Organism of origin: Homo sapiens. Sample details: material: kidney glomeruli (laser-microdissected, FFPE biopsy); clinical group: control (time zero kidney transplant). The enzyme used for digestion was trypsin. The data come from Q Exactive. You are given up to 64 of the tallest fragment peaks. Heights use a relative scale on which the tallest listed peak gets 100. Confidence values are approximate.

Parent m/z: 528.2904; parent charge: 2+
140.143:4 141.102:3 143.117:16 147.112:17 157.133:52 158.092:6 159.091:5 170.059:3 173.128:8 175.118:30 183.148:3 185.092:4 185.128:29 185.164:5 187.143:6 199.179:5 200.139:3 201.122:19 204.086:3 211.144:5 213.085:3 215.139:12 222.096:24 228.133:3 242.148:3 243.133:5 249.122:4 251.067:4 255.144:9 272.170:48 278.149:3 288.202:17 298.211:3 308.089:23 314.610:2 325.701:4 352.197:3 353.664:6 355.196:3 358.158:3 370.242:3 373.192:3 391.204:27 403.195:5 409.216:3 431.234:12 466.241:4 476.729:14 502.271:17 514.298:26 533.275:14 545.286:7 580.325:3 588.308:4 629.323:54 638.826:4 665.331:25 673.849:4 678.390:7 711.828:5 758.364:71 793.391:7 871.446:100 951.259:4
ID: AIIEDLEPR, 0.99
Chemical formula: C46H78N12O16; Calculated mass: 1054.5659 Da; Explained intensity: 54%; Observed mass: 1054.566 Da
Explained peaks: a2 157.133, y1-NH3 158.092, y1 175.118, b2 185.128, int(IE-CO) 215.139, int(IE) 243.133, y2-NH3 255.144, y2 272.170, b3 298.211, int(IED) 358.158, y4 514.298, y5 629.323, y6 758.364, y7 871.446